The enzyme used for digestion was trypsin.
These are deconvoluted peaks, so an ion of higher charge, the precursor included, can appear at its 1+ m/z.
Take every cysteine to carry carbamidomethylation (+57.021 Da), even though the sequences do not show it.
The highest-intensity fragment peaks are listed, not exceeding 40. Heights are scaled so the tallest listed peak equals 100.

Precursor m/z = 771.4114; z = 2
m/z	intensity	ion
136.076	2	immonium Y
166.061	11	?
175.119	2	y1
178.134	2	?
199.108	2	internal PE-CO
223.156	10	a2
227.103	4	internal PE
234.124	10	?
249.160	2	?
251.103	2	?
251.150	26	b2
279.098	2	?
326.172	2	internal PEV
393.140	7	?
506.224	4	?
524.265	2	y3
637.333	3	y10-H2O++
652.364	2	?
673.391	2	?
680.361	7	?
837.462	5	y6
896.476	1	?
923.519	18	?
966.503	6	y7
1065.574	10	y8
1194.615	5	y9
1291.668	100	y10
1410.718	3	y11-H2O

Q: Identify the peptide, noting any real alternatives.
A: LHPEVESLIYWR
ID confidence: 99%

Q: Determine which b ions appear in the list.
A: b2.

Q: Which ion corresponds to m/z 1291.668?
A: The ion y10 accounts for m/z 1291.668: the last 10 residues (PEVESLIYWR), charge 1+.